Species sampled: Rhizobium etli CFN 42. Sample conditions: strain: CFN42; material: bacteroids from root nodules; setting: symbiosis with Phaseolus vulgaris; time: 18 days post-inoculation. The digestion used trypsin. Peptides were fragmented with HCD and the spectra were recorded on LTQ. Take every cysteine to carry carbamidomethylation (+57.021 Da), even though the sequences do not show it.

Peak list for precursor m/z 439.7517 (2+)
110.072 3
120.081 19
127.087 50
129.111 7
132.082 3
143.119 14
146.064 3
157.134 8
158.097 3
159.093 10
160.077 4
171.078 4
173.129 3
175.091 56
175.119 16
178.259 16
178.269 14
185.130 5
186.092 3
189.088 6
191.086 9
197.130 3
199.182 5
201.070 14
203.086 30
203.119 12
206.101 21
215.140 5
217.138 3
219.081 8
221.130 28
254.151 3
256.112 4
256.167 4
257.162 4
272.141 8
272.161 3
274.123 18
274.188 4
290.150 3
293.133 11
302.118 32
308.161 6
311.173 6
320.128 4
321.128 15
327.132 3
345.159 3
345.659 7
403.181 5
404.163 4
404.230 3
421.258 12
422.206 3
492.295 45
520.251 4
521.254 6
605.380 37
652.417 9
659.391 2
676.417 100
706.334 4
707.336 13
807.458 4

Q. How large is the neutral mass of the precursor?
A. M = (m/z − 1.00728) × 2 = 877.489 Da.

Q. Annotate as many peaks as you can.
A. {"175.119": "y1 +R", "274.188": "y2 +V", "421.258": "y3 +F", "492.295": "y4 +A", "605.380": "y5 +L", "676.417": "y6 +A", "807.458": "y7 +M", "404.230": "y7 2+", "203.086": "b2 +AM", "274.123": "b3 +A", "257.162": "y2-NH3", "659.391": "y6-NH3", "256.112": "b3-H2O", "175.091": "a2", "157.134": "int(AL-CO)", "185.130": "int(AL)", "256.167": "int(ALA)", "120.081": "imm F"}

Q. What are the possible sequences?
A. AMALAFVR (99%)

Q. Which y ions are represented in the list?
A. y1, y2, y3, y4, y5, y6 and y7.

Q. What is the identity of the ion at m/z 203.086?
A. m/z 203.086: b2, the first 2 residues (AM), charge 1+.

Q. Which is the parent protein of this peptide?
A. Probable threonine dehydratase protein (RHE_CH03537, Q2K4E3), residues 267 to 274.